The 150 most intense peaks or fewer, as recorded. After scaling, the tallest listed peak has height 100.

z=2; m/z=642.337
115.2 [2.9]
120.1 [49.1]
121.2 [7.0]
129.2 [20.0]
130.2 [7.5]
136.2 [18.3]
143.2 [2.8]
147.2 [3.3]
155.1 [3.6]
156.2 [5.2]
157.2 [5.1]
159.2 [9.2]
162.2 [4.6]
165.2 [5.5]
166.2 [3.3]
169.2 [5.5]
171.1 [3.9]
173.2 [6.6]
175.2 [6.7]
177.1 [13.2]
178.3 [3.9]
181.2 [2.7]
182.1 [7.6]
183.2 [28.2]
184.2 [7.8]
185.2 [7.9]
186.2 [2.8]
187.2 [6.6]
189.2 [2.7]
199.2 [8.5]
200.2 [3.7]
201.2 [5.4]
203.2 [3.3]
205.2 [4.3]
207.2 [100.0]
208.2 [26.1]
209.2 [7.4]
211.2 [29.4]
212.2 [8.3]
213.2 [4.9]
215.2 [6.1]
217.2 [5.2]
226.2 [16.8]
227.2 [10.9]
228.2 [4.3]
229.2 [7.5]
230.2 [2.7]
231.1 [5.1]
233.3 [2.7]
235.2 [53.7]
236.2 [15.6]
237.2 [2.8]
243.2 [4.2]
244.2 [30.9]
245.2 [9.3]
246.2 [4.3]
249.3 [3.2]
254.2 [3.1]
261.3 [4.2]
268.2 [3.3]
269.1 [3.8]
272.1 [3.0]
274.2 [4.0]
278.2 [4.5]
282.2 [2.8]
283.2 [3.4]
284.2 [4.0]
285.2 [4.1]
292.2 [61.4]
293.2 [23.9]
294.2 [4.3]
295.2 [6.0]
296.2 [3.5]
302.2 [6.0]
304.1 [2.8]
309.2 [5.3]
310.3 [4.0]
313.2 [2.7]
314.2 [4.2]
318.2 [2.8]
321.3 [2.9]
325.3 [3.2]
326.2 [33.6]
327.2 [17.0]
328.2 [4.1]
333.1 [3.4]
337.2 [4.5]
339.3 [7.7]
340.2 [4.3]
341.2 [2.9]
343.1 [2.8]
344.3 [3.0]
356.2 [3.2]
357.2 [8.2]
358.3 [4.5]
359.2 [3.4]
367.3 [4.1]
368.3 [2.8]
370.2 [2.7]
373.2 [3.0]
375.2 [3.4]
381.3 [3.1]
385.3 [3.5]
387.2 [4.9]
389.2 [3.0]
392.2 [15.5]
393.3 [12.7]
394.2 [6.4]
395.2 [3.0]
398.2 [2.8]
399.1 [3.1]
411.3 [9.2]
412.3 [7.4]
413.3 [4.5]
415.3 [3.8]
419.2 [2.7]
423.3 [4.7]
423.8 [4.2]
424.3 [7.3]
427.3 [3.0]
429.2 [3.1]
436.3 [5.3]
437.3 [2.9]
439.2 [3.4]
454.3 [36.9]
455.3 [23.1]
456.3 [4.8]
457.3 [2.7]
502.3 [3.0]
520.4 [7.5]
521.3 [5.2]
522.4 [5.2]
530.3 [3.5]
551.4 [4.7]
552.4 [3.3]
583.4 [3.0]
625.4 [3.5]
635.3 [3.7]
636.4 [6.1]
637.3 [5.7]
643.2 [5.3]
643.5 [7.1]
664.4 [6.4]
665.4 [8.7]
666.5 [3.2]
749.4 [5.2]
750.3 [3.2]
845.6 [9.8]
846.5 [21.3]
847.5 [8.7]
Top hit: SFGFPLDKPLY (99%)
Molecular formula: C64H90N12O16 | Calculated monoisotopic mass: 1282.6598 Da | Bonds covered: 7 of 10 | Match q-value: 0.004 | From protein: Hexamerin 70a (Hex70a, A0A8U0WQF3) | Measured neutral mass: 1282.659 Da | Peptide ends: one end was not made by the enzyme | Order taken from the database: S1-F2, P5-D7
Labelled peaks:
ion	m/z
F immonium	120.1
Y immonium	136.2
y1	182.1
a2	207.2
b2-H2O	217.2
b2	235.2
b3-H2O	274.2
b3	292.2
y2	295.2
y3	392.2
a4	411.3
b4	439.2
y4	520.4
y7	845.6

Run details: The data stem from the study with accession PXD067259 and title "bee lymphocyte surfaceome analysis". Sample from Apis mellifera. The sample: material: hemocytes; extract: cell-surface tryptic shaving peptides. enzyme=trypsin. Instrument = Orbitrap Exploris 240; fragmentation = HCD. Low-resolution MS/MS; allow 0.5 m/z on fragment masses.